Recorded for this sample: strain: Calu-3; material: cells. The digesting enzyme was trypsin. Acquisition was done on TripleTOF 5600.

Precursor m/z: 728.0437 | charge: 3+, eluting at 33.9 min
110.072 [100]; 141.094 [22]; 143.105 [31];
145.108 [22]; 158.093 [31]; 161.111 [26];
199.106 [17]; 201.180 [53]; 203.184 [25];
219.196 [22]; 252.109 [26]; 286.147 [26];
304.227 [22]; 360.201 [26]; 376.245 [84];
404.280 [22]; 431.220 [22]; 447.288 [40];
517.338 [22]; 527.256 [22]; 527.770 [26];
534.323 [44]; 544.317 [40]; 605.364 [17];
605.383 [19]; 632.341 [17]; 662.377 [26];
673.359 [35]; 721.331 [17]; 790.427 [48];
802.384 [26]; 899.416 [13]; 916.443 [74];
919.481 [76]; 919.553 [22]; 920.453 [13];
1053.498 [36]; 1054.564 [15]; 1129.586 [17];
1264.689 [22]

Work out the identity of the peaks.
110.072 imm H, 158.093 y1-NH3+, 252.109 int(HN), 286.147 y3-NH3+, 360.201 y4+, 376.245 b1+, 447.288 b2+, 527.256 y10++, 534.323 b3+, 544.317 y6+, 605.364 b4+, 662.377 b5+, 673.359 y7+, 790.427 b6+, 899.416 y9-NH3+, 916.443 y9+, 919.481 b7+, 1053.498 y10+

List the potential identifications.
(+304.21)-AASAGQEPLHNEELAGAGR
Probability: 0.99

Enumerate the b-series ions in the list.
b1, b2, b3, b4, b5, b6 and b7.

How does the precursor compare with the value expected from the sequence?
Calculated m/z 728.0433 implies an error of +0.5 ppm.